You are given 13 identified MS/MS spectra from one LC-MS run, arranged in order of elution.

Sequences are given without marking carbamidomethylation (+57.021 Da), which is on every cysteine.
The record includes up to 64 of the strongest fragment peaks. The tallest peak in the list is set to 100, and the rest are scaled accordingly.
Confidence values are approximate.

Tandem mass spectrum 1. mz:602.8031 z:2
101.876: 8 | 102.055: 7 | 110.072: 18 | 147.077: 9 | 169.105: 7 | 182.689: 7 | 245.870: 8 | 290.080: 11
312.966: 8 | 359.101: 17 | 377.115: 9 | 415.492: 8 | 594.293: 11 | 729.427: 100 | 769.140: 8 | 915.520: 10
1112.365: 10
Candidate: ECSVPTLDRK [0.90]
Modifications: only the fixed ones | Elemental formula: C49H85N15O18S | Calculated mass: 1203.5918 Da | Residues the ladder does not order: E1-C2, P5-K10
Assigned peaks:
102.055: a1
290.080: b2
359.101: b3-18
377.115: b3
594.293: parent-17^2+
729.427: y6
915.520: y8

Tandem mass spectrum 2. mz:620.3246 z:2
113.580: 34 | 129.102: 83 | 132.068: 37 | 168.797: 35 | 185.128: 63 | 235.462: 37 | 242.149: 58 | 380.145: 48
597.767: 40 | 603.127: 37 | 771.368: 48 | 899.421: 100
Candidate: ALGVQAQDANPR [0.90]
Modifications: none | Elemental formula: C51H86N18O18 | Calculated mass: 1238.6367 Da | Residues the ladder does not order: A1-L2, A6-R12
Assigned peaks:
185.128: b2
242.149: b3
771.368: y7
899.421: y8

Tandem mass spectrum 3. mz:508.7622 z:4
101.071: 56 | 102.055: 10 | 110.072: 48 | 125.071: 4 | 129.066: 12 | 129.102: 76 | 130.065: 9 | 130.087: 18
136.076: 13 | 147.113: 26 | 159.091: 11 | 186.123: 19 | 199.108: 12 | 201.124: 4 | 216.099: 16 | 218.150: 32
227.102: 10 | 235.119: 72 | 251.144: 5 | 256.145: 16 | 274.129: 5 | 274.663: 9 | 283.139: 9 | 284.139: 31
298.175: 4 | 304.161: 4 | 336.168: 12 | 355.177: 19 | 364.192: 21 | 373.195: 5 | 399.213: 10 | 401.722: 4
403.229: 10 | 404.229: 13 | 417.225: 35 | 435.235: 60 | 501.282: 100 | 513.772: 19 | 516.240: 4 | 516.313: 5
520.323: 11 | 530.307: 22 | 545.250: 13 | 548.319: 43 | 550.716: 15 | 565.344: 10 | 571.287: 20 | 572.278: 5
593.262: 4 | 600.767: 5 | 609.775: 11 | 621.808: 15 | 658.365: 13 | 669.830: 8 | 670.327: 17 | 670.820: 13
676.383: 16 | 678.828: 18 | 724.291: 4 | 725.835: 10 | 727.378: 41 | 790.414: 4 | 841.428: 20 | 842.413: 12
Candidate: HPTVLQNTDGKNPEPWAK [0.99]
Modifications: none | Elemental formula: C90H138N26O28 | Calculated mass: 2031.0174 Da | Residues the ladder does not order: H1-P2, G10-K11, P13-E14
Assigned peaks:
101.071: immonium Q
102.055: immonium E
110.072: immonium H
129.102: y1-18
130.087: y1-17
147.113: y1
159.091: immonium W
186.123: internal GK
199.108: internal PT
201.124: y2-17
216.099: internal NT
218.150: y2
227.102: internal PE
235.119: b2
251.144: y4^2+
256.145: internal PW-28
274.663: b5^2+
284.139: internal PW
298.175: internal PTV
336.168: b3
355.177: internal PWA
364.192: y6^2+
404.229: y3
417.225: b4-18
435.235: b4
501.282: y4
513.772: y9^2+
520.323: a5
530.307: b5-18
548.319: b5
571.287: y10^2+
621.808: y11^2+
658.365: b6-18
669.830: y12-18^2+
676.383: b6
678.828: y12^2+
727.378: y6
790.414: b7
841.428: y7

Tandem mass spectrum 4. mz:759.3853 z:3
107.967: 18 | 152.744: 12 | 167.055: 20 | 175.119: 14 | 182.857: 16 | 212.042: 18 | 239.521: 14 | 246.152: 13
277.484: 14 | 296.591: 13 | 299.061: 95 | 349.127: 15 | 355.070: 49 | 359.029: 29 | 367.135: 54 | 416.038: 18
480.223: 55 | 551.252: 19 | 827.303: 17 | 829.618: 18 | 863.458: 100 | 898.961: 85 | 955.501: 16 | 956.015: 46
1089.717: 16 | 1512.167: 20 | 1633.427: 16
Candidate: DNHLAPGQQTTLRIEGNQGAR [0.90]
Modifications: none | Elemental formula: C93H154N34O33 | Calculated mass: 2275.1418 Da | Residues the ladder does not order: D1-H3, P6-G19
Assigned peaks:
175.119: y1
246.152: y2
349.127: b3-18
367.135: b3
480.223: b4
551.252: b5
863.458: y16^2+
898.961: y17^2+
955.501: y18^2+

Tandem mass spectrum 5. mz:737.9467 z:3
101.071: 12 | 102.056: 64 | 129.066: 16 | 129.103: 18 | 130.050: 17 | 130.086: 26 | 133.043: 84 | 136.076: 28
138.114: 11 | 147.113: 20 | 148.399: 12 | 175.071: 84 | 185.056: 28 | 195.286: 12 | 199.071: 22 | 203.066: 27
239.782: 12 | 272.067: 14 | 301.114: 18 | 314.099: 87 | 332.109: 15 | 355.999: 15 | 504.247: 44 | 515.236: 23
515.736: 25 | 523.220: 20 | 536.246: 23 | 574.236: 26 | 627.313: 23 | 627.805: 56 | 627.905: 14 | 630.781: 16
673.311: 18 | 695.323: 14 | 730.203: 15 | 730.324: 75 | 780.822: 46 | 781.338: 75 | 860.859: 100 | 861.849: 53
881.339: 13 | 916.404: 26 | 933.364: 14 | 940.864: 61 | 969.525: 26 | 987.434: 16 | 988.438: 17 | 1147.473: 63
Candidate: DSECCGDQLCAWGHCTQK [0.99]
Modifications: only the fixed ones | Elemental formula: C86H130N28O33S4 | Calculated mass: 2210.8238 Da | Residues the ladder does not order: D1-S2, C5-Q8, C15-Q17
Assigned peaks:
101.071: immonium Q
102.056: immonium E
129.103: y1-18
130.086: y1-17
133.043: immonium C(cam)
147.113: y1
175.071: a2
185.056: b2-18
203.066: b2
301.114: internal GDQ
314.099: b3-18
332.109: b3
536.246: y4
574.236: y9^2+
630.781: y10^2+
673.311: y5
730.324: y6
860.859: y14^2+
916.404: y7
940.864: y15^2+
987.434: y8
988.438: y8 13C
1147.473: y9

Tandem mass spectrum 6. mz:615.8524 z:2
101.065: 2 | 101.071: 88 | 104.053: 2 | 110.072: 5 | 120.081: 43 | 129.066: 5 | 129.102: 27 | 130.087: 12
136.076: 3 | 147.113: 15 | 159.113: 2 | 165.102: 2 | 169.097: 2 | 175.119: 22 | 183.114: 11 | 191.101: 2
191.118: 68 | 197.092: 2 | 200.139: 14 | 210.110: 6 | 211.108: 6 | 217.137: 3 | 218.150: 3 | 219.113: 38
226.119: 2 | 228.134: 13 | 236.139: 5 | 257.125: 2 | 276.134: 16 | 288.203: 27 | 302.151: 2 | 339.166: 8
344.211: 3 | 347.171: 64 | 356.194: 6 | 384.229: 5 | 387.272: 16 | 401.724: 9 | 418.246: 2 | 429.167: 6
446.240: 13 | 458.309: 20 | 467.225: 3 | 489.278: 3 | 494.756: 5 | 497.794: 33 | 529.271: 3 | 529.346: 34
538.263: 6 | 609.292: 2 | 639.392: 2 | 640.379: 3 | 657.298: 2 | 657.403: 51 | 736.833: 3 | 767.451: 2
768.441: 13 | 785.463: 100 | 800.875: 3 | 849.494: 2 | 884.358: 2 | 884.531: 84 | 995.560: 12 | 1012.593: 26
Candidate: AFQVQQAAVLR [0.99]
Modifications: none | Elemental formula: C55H91N17O15 | Calculated mass: 1229.6881 Da | Residues the ladder does not order: A1-F2
Assigned peaks:
101.071: immonium Q
120.081: immonium F
175.119: y1
191.118: a2
200.139: internal QV-28
219.113: b2
228.134: internal QV
257.125: internal QQ
276.134: internal FQ
288.203: y2
347.171: b3
356.194: internal QVQ
387.272: y3
418.246: a4
446.240: b4
458.309: y4
529.346: y5
640.379: y6-17
657.403: y6
768.441: y7-17
785.463: y7
884.531: y8
995.560: y9-17
1012.593: y9

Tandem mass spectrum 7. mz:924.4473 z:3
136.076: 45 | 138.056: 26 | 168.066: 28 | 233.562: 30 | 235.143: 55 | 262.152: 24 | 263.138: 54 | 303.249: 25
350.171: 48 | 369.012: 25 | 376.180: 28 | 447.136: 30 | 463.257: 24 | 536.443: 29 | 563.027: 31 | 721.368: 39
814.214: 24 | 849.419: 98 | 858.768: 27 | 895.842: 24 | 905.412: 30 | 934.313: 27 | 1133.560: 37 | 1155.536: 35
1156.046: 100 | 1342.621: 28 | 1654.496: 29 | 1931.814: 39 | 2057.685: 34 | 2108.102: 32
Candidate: VYSLPGRENYSSVDANGIQSQMLSR [0.90]
Modifications: none | Elemental formula: C117H187N35O41S | Calculated mass: 2770.3344 Da | Residues the ladder does not order: V1-Y2, P5-A15, N16-G17, S20-L23, S24-R25
Assigned peaks:
136.076: immonium Y
235.143: a2
262.152: y2
263.138: b2
350.171: b3
463.257: b4
721.368: y6
849.419: y7
905.412: b17^2+
1133.560: y10

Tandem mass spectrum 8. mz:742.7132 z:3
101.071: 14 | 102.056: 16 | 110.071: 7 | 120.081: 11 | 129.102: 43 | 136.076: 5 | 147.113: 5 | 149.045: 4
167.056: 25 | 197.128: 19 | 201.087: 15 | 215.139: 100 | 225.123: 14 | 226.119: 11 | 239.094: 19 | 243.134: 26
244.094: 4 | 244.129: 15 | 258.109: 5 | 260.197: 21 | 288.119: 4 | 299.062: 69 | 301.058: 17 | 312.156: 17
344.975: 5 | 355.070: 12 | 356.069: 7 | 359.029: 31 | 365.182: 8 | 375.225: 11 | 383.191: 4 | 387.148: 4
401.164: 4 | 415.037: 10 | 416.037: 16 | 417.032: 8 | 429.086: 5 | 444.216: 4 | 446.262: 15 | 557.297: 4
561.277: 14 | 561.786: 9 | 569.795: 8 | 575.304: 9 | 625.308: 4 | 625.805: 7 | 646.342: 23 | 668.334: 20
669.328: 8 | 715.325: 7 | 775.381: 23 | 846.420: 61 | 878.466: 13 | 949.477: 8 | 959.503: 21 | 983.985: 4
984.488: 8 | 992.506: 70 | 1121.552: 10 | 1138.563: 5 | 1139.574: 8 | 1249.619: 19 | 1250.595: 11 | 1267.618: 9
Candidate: HGNFEERLRQLEAQLEEK [0.90]
Modifications: none | Elemental formula: C95H152N30O32 | Calculated mass: 2225.1189 Da | Residues the ladder does not order: H1-R9, E12-A13, Q14-E17
Assigned peaks:
101.071: immonium Q
102.056: immonium E
110.071: immonium H
120.081: immonium F
129.102: y1-18
147.113: y1
561.277: b9-18^2+
625.308: b10-18^2+
625.805: b10-17^2+
646.342: y5
846.420: y7
959.503: y8
1121.552: b9-18
1139.574: b9
1249.619: b10-18
1250.595: b10-17
1267.618: b10

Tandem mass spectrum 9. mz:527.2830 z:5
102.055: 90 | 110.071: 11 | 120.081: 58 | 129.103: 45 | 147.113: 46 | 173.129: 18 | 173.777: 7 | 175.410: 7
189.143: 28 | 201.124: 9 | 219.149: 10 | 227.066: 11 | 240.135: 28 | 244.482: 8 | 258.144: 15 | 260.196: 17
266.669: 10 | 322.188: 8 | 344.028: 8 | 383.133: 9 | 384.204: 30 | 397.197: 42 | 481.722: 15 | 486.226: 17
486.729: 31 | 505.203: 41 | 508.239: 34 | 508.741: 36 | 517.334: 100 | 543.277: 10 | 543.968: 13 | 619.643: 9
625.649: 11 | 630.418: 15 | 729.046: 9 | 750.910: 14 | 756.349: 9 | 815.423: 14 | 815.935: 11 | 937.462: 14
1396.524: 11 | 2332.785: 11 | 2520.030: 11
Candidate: VFHILDKDKSGFIEEDELGSILK [0.90]
Modifications: none | Elemental formula: C120H190N28O38 | Calculated mass: 2631.3796 Da | Residues the ladder does not order: V1-H3, I4-I13, E15-D16, G19-I21
Assigned peaks:
102.055: immonium E
110.071: immonium H
120.081: immonium F
129.103: y1-18
147.113: y1
219.149: a2
240.135: internal LGS-18
258.144: internal LGS
260.196: y2
384.204: b3
517.334: y5
543.968: b14^3+
630.418: y6
750.910: b13^2+
815.423: b14^2+
937.462: b16^2+

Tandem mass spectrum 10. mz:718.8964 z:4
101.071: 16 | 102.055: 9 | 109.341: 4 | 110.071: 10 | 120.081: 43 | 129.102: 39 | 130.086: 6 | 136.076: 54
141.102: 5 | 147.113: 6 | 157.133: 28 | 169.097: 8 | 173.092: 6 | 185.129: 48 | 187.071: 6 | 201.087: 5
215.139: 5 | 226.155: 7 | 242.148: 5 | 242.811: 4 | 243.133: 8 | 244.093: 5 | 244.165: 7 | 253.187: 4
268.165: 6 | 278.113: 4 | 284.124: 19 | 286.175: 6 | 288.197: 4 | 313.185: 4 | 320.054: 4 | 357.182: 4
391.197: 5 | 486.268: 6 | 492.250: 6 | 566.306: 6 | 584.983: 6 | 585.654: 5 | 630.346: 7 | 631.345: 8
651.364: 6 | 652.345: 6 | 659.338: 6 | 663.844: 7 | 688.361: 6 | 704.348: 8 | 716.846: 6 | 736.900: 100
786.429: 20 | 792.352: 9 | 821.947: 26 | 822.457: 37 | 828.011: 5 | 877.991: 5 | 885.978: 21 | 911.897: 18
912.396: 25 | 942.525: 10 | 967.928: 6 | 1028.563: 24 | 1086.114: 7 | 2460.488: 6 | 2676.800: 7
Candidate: LALENYITALQAVPPRPHHVFNMLK [0.90]
Modifications: none | Elemental formula: C133H210N36O33S | Calculated mass: 2871.5582 Da | Residues the ladder does not order: L1-A2, L3-Y6, T8-A9, P15-V20, F21-L24
Assigned peaks:
101.071: immonium Q
102.055: immonium E
110.071: immonium H
120.081: immonium F
129.102: y1-18
130.086: y1-17
136.076: immonium Y
147.113: y1
157.133: a2
173.092: internal TA
185.129: b2
215.139: internal IT
242.148: internal LQ
243.133: internal LE
244.093: internal EN
268.165: internal AVP
278.113: internal NY
286.175: internal ITA
313.185: internal ALQ
391.197: internal NYI
631.345: y10-17^2+
652.345: y5
688.361: y11^2+
704.348: b6
736.900: y12^2+
786.429: y13^2+
821.947: y14^2+
885.978: y15^2+
942.525: y16^2+
1028.563: y18^2+

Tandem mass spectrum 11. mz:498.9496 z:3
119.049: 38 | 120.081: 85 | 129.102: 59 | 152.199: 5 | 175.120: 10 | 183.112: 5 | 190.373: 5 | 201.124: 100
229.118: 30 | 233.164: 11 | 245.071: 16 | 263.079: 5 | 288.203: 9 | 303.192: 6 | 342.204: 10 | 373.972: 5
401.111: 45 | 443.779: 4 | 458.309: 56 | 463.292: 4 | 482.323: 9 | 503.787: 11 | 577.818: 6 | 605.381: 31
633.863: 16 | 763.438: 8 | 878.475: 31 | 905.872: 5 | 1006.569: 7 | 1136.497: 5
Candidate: DLLFKDSAFGLLR [0.99]
Modifications: none | Elemental formula: C70H111N17O19 | Calculated mass: 1493.8242 Da | Residues the ladder does not order: D1-L2, S7-A8, G10-L11
Assigned peaks:
120.081: immonium F
175.120: y1
201.124: a2
229.118: b2
288.203: y2
303.192: y5^2+
342.204: b3
458.309: y4
503.787: y9^2+
605.381: y5
633.863: y11^2+
763.438: y7
878.475: y8
1006.569: y9

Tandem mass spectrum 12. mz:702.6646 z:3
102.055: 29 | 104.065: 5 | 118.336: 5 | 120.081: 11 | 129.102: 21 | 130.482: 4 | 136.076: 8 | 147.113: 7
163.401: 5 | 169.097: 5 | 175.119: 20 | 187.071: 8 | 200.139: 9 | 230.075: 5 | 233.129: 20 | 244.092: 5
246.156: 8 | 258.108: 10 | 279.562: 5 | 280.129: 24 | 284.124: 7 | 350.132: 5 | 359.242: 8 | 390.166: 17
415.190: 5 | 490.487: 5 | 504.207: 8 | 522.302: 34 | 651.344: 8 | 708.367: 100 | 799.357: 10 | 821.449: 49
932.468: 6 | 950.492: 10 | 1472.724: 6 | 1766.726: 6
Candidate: [Gln->pyro-Glu]-QAPYENLNDQELGEYLAR [0.99]
Modifications: cyclisation to pyroglutamate on the N-terminus | Elemental formula: C92H136N24O33 | Calculated mass: 2104.9702 Da | Residues the ladder does not order: Q1-P3, Y4-L7, N8-Q10
Assigned peaks:
102.055: immonium E
136.076: immonium Y
169.097: internal AP
175.119: y1
187.071: internal GE
230.075: internal ND
244.092: internal EN
246.156: y2
258.108: internal QE
280.129: b3
350.132: internal GEY
359.242: y3
390.166: internal PYE
504.207: internal PYEN
522.302: y4
651.344: y5
708.367: y6
799.357: b7
821.449: y7
950.492: y8

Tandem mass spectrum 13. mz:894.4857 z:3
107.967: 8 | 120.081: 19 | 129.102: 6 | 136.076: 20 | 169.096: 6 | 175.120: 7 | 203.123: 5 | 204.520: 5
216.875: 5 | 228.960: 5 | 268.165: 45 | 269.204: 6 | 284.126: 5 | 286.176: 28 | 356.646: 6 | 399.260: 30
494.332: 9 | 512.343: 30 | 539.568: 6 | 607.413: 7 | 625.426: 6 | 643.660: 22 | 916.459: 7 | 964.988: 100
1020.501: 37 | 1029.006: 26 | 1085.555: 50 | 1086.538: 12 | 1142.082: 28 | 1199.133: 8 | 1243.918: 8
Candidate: ATLLLIQPHCTSDLDRVEALIFR [0.90]
Modifications: only the fixed ones | Elemental formula: C119H197N33O35S | Calculated mass: 2680.4371 Da | Residues the ladder does not order: A1-L3, H9-F22
Assigned peaks:
120.081: immonium F
175.120: y1
268.165: b3-18
286.176: b3
399.260: b4
494.332: b5-18
512.343: b5
607.413: b6-18
625.426: b6
916.459: y15^2+
964.988: y16^2+
1020.501: y17-17^2+
1029.006: y17^2+
1085.555: y18^2+

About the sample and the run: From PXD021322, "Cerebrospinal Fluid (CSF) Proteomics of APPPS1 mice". Material from Mus musculus was analysed. Cleavage enzyme: trypsin. Acquired on Q Exactive with HCD.